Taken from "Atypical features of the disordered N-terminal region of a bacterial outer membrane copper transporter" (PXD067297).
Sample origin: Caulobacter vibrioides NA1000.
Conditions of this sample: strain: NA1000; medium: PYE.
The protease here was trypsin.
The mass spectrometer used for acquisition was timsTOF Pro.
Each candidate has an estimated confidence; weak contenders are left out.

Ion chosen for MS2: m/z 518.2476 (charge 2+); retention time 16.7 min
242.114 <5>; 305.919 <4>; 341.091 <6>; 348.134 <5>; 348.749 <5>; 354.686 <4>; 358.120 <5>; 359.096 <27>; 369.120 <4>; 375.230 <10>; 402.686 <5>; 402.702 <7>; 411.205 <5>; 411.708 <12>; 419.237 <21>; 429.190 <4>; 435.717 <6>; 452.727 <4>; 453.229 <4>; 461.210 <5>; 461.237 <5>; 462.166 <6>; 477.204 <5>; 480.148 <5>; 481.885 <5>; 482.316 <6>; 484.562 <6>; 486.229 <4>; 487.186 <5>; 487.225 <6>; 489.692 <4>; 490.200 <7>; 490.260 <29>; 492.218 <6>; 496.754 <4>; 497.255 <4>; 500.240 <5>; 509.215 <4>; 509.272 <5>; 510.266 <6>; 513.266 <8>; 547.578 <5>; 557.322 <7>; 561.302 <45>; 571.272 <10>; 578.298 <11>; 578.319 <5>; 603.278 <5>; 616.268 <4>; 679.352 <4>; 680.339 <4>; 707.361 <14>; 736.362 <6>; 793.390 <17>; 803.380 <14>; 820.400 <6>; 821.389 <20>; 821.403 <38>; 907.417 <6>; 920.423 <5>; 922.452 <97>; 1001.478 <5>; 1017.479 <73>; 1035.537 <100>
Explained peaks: 561.302 y5; 490.260 y4; 359.096 b3-NH3; 803.380 y7-NH3; 375.230 y3; 820.400 y7; 907.417 y8; 348.134 a3; 358.120 b3-H2O
Sequences that fit: {"QSC(+57.02)VADTVR": "very high, 99%"}
Mass error: -0.8 ppm; Share of listed intensity explained: 19%; Bonds covered: 5 of 8; Precursor neutral mass: 1034.481 Da; Stretches of unproven order: C3-V4, T7-R9